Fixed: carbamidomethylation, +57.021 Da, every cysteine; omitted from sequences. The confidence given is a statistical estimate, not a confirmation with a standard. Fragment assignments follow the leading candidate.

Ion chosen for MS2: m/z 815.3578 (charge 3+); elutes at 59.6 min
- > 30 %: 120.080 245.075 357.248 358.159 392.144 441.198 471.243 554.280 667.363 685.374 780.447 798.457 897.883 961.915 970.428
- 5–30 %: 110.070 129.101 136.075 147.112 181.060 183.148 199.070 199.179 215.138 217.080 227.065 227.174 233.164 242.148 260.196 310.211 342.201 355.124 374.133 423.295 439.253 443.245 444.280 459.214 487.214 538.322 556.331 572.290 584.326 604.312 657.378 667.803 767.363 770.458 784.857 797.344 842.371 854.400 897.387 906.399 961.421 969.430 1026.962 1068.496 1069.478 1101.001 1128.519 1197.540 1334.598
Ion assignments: 147.112 is y1 +K, 260.196 is y2 +L, 357.248 is y3 +P, 444.280 is y4 +S, 604.312 is y5 +C, 767.363 is y6 +Y, 854.400 is y7 +S, 969.430 is y8 +D, 1068.496 is y9 +V, 1197.540 is y10 +E, 1334.598 is y11 +H, 667.803 is y11++, 784.857 is y13++ +AY, 842.371 is y14++ +D, 906.399 is y15++ +Q, 970.428 is y16++ +Q, 1026.962 is y17++ +L, 245.075 is b2 +ED, 392.144 is b3 +F, 129.101 is y1-H2O, 897.387 is y15-H2O++, 897.883 is y15-NH3++, 961.421 is y16-H2O++, 961.915 is y16-NH3++, 227.065 is b2-H2O, 374.133 is b3-H2O, 487.214 is b4-H2O, 217.080 is a2, 242.148 is int. LQ, 110.070 is imm H, 120.080 is imm F, 136.075 is imm Y
Proposed peptide: EDFLQQDAYHEVDSYCSPLK [tentative] / EDFLQQDAYHEVDSYCSPIK [tentative]
Leucine and isoleucine cannot be told apart here.
Measured neutral mass: 2443.052 Da

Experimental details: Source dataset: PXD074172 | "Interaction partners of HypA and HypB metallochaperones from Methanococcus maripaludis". The sample was obtained from Methanococcus maripaludis. Sample conditions: material: Strep-Tactin affinity-purified protein complexes. Proteolytic enzyme: trypsin. Spectrometer: Orbitrap Fusion Lumos.